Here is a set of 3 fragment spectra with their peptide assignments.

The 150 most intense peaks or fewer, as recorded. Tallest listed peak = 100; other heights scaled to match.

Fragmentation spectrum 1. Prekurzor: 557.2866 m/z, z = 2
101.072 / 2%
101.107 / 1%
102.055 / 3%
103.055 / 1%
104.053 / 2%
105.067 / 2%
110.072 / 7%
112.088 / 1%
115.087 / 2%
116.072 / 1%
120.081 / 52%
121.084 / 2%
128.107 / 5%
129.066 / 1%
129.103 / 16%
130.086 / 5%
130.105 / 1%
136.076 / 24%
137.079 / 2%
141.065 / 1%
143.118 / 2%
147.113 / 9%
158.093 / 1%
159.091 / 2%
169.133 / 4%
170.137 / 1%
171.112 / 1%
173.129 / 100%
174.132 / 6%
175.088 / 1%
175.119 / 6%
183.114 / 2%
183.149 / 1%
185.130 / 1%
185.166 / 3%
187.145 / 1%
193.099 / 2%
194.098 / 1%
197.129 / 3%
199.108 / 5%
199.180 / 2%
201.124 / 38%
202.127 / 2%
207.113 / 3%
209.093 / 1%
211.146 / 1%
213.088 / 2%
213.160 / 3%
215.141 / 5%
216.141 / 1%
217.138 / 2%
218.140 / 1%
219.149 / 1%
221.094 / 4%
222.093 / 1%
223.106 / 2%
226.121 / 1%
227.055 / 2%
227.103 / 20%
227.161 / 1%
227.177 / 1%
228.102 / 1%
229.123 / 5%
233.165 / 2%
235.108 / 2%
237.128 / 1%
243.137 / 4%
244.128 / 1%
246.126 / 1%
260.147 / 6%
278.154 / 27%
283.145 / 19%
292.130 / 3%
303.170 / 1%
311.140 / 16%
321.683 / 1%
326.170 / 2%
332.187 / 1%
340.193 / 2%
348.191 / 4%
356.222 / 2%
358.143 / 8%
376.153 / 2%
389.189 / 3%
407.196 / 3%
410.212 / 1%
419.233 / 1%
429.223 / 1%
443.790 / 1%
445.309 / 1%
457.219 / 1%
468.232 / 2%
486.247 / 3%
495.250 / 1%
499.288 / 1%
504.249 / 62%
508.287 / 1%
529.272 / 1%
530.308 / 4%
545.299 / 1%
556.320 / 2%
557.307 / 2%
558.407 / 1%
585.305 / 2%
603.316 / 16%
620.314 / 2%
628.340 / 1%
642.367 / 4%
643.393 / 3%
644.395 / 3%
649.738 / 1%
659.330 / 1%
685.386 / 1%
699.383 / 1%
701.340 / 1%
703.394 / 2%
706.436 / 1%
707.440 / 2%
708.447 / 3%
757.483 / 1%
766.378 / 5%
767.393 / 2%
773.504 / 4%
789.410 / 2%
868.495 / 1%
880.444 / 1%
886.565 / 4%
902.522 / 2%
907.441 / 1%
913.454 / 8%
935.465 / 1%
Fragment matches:
147.113  y1
278.154  y2
407.196  y3
504.249  y4
603.316  y5
766.378  y6
913.454  y7
201.124  b2
348.191  b3
129.103  y1-18
130.086  y1-17
389.189  y3-18
585.305  y5-18
183.114  b2-18
173.129  a2
169.133  int VP-28
197.129  int VP
199.108  int PE-28
209.093  int PE-18
227.103  int PE
283.145  int FY-28
311.140  int FY
326.170  int VPE
358.143  int PEM
101.107  immonium K
102.055  immonium E
104.053  immonium M
120.081  immonium F
136.076  immonium Y
121.084  immonium F 13C
130.105  y1-18 13C
137.079  immonium Y 13C
170.137  int VP-28 13C
174.132  a2 13C
202.127  b2 13C
Possible peptides:
#1 SIFYVPEMK: 99%
Mods: none | Mass error: +0.9 ppm | Species: Rattus norvegicus

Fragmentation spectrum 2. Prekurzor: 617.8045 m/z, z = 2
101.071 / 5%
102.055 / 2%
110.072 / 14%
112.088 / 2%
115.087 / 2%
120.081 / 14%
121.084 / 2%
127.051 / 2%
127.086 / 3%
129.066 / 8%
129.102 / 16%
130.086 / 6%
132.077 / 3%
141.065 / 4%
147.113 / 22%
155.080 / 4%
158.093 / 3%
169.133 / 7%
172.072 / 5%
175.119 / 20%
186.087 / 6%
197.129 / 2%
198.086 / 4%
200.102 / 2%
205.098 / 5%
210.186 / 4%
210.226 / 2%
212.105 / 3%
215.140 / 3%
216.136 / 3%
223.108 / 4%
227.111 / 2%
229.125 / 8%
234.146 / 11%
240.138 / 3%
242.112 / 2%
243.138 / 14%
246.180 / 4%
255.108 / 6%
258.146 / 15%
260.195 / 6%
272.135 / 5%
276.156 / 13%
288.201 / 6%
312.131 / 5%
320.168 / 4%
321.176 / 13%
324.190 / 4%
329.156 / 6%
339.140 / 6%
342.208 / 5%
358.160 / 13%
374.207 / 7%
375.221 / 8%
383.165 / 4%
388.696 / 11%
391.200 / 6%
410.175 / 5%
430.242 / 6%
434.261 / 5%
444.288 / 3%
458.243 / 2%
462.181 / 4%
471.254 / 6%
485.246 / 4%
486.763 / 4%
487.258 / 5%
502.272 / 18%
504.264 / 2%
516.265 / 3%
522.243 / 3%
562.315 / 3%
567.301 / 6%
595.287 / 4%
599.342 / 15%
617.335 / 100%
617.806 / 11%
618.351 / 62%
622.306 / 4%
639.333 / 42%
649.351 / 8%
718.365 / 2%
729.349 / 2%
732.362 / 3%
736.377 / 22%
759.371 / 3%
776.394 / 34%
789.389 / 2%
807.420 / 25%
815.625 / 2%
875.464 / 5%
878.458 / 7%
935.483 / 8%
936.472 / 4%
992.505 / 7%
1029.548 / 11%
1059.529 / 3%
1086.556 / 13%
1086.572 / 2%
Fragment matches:
147.113  y1
234.146  y2
321.176  y3
434.261  y4
562.315  y5
649.351  y6
736.377  y7
807.420  y8
878.458  y9
935.483  y10
992.505  y11
129.066  b2
186.087  b3
129.102  y1-18
130.086  y1-17
216.136  y2-18
339.140  b6-18
410.175  b7-18
101.071  a2
158.093  a3
617.806  parent(2+)
172.072  int GGG
200.102  int GAA
Possible peptides:
#1 AGGGGGAASSQLSSK: 99%
Mods: none | Mass error: -0.4 ppm

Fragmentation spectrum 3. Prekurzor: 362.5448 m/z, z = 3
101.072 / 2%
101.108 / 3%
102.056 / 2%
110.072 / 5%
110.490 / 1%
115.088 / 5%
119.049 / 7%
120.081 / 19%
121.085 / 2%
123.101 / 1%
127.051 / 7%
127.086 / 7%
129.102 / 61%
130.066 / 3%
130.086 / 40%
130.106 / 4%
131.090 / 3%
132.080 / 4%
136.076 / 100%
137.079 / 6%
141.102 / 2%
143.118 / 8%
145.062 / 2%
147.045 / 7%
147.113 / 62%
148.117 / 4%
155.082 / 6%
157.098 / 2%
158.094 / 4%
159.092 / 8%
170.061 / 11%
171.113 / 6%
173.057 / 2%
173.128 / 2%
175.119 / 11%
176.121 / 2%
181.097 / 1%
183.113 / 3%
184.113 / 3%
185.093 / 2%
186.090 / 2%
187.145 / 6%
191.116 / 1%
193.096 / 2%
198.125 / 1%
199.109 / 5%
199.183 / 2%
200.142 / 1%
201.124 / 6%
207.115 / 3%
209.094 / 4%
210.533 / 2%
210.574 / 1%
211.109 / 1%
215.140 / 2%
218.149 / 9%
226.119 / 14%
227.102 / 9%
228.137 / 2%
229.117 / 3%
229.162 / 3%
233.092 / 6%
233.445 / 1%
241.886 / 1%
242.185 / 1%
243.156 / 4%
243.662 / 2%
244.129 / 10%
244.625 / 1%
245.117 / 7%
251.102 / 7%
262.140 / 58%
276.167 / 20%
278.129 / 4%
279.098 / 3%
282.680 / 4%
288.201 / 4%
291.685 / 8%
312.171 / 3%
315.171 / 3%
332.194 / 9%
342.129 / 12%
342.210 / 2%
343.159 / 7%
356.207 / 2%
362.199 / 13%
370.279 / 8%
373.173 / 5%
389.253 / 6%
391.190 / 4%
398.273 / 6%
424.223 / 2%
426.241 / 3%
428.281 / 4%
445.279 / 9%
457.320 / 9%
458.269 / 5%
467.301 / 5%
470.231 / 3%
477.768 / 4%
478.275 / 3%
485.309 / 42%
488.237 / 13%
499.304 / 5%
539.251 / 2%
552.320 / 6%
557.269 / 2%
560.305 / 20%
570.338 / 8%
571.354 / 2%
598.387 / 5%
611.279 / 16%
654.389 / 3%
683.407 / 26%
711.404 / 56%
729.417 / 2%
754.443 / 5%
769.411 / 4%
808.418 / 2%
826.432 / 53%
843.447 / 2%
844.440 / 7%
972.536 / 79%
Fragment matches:
147.113  y1
262.140  y2
391.190  y3
488.237  y4
244.625  y4(2+)
458.269  y8(2+)
972.536  y9
171.113  b2
228.137  b3
398.273  b4
598.387  b6
129.102  y1-18
130.086  y1-17
244.129  y2-18
245.117  y2-17
373.173  y3-18
470.231  y4-18
557.269  y5-18
477.768  y9-18(2+)
143.118  a2
200.142  a3
370.279  a4
342.129  int PED
101.108  immonium K
102.056  immonium E
130.106  y1-18 13C
131.090  y1-17 13C
148.117  y1 13C
Possible peptides:
#1 LGGK(me3)LSPEDK: 85%
Mods: trimethylation on K4 | Mass error: -0.2 ppm | Species: Rattus norvegicus

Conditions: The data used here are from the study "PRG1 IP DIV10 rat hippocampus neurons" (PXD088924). Taxon: Rattus norvegicus. The sample was digested using trypsin. Data acquired on Q Exactive HF-X. Processing: isotope clusters collapsed and converted to charge 1; other peaks left as measured.